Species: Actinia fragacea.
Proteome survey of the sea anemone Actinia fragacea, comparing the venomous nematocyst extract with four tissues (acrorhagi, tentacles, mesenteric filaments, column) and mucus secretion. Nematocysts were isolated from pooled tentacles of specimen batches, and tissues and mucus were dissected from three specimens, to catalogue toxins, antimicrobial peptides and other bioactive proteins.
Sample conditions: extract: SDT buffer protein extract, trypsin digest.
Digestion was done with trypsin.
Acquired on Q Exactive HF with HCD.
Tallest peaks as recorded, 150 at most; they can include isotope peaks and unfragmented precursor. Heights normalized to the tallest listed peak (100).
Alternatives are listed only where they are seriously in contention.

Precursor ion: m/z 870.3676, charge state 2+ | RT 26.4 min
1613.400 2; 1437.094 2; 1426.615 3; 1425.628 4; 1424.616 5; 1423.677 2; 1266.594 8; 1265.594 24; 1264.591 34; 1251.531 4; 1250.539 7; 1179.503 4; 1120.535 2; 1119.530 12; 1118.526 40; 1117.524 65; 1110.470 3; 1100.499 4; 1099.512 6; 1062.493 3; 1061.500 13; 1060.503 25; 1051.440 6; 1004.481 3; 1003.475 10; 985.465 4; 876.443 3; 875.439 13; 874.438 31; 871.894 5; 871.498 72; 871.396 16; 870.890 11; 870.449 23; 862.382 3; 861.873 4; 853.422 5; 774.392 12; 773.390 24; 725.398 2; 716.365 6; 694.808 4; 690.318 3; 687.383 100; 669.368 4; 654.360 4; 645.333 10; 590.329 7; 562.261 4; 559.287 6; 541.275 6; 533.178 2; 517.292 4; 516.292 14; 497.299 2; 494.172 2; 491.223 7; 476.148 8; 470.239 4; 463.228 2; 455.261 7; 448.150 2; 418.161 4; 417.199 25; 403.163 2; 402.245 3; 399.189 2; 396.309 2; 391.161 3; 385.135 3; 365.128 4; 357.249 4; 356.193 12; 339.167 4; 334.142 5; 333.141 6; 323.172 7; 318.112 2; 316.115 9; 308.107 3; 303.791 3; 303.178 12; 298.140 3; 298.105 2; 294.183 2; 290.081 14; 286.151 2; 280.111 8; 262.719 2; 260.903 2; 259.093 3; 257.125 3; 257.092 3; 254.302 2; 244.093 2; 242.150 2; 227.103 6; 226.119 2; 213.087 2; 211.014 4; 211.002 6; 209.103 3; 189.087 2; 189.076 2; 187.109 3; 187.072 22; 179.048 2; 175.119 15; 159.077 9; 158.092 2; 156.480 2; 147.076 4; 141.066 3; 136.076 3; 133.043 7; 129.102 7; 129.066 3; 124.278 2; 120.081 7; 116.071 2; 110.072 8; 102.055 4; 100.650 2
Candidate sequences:
1. GEEC(cam)FGGETGAENVQR (near certain)
Chemical formula: C69H106N22O29S
Calculated monoisotopic mass: 1738.7217 Da
Precursor error: -0.6 ppm
Share of listed intensity explained: 51%
Backbone bonds with an ion: 14 of 15
Source protein: Myophilin-like (LOC116290245, A0A6P8HDH6)
Neutral mass: 1738.721 Da
Specificity: one end was not made by the enzyme
Residues whose order the peaks leave open: G1-E2
Annotated peaks: y11 = 1117.524; y11 iso1 = 1118.526; y12 = 1264.591; y8 = 874.438; y10 = 1060.503; y7 = 773.390; y12 iso1 = 1265.594; b2 = 187.072; y1 = 175.119; y4 = 516.292; internal EC(cam) = 290.081; y8 iso1 = 875.439; y10 iso1 = 1061.500; y7 iso1 = 774.392; y11 iso2 = 1119.530; y2 = 303.178; y9 = 1003.475; y5 = 645.333; b3 = 316.115; a2 = 159.077; b4 = 476.148; internal C(cam)F-28 = 280.111; y12 iso2 = 1266.594; Imm-C(cam) = 133.043; Imm-F = 120.081; y6 = 716.365; y11-18 = 1099.512; y13 = 1424.616; Imm-E = 102.055; y4 iso1 = 517.292; y11-17 = 1100.499; y9-18 = 985.465; internal C(cam)FG = 365.128; y13 iso1 = 1425.628; internal C(cam)F = 308.107; y9 iso1 = 1004.481; internal EE = 259.093; internal GA = 129.066; y8 iso2 = 876.443; internal FGGE = 391.161; y3 = 402.245; b3-18 = 298.105; y11 iso3 = 1120.535; internal EC(cam)FG = 494.172; a4 = 448.150; y1-17 = 158.092; y2-17 = 286.151; internal EN = 244.093